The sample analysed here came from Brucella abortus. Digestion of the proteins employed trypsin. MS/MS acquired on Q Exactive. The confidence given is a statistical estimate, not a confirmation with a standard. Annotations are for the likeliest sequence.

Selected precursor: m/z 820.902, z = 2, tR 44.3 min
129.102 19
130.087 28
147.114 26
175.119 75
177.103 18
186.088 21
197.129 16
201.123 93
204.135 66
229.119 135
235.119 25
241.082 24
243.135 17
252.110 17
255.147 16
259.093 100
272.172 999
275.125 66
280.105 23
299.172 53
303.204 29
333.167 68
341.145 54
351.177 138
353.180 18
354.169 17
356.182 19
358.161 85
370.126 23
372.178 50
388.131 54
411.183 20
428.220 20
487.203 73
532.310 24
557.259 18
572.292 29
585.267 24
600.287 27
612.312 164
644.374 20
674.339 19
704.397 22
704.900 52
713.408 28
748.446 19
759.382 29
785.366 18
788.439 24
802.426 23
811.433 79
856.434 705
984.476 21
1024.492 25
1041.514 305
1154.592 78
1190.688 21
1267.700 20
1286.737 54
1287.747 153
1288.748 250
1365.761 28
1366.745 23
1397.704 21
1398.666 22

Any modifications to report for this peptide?
Negative.

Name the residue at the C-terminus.
Arginine [R].

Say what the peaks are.
175.12 is y1+ | 186.09 is int(GQ) | 201.12 is a2+ | 229.12 is b2+ | 241.08 is int(EE-H2O) | 243.14 is int(EL) | 255.15 is y2-NH3+ | 259.09 is int(EE) | 272.17 is y2+ | 299.17 is int(LGQ) | 341.15 is int(PQD) | 354.17 is int(EEL-H2O) | 358.16 is b3+ | 372.18 is int(EEL) | 487.20 is b4+ | 572.29 is a5+ | 585.27 is int(PFPQD) | 600.29 is b5+ | 612.31 is y5+ | 759.38 is y6+ | 785.37 is b7+ | 856.43 is y7+ | 1024.49 is y9-NH3+ | 1041.51 is y9+ | 1154.59 is y10+

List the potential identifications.
#1 VEEELGQPFPQDPR, very strong

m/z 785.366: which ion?
The ion observed at m/z 785.366 is b7+. It represents the first 7 residues (VEEELGQ), charge 1+.

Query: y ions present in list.
y1, y2, y5, y6, y7, y9 and y10.

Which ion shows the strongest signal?
Assignment for m/z 272.172: y2+, i.e. the last 2 residues (PR), charge 1+.

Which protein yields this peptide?
Pyruvate, phosphate dikinase (ppdK, Q57EM2), residues 191 to 204.